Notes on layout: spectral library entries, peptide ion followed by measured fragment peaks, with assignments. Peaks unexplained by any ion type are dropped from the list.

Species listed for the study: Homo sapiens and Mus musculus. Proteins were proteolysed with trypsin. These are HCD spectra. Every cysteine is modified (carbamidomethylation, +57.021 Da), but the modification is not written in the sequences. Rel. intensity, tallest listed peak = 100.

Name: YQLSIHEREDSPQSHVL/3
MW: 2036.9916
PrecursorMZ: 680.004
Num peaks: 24
110.071 52 Imm-H
136.075 100 Imm-Y
231.170 5 y2
237.135 5 int. HV
264.135 4 a2
275.102 15 b2-NH3
292.129 56 b2
368.229 6 y3
405.213 5 b3
636.306 8 b10²⁺
648.811 3 y11²⁺
717.342 14 y12²⁺
767.402 8 y7
773.887 6 y13²⁺
792.374 9 b13²⁺
808.392 18 y14-H2O²⁺
817.400 32 y14²⁺
826.886 7 b14-H2O²⁺
835.891 12 b14²⁺
864.933 6 y15-H2O²⁺
865.433 8 y15-NH3²⁺
873.942 54 y15²⁺
929.458 9 y16-NH3²⁺
937.968 6 y16²⁺
Chance of being right: 99%

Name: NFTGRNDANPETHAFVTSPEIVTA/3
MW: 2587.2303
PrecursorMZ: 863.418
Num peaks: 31
110.071 4 Imm-H
173.092 4 y2-H2O
173.128 5 int. VT-CO
185.165 3 int. IV-CO
191.102 32 y2
199.108 3 int. PE-CO
201.123 13 int. VT
213.161 2 int. IV
227.103 14 int. PE
234.123 2 a2
272.160 3 y3-H2O
290.171 4 y3
314.136 2 int. SPE
340.186 5 int. PEI
727.827 6 b13²⁺
805.358 5 b7
836.877 23 b15²⁺
876.394 3 b8
886.412 26 b16²⁺
927.930 13 b17-H2O²⁺
936.934 13 b17²⁺
962.440 15 a9
971.446 27 b18-H2O²⁺
980.451 24 b18²⁺
990.438 12 b9
1093.503 100 b20²⁺
1150.041 29 b21²⁺
1199.573 8 b22²⁺
1216.532 4 b11
1317.586 5 b12
1454.652 4 b13
Chance of being right: 99%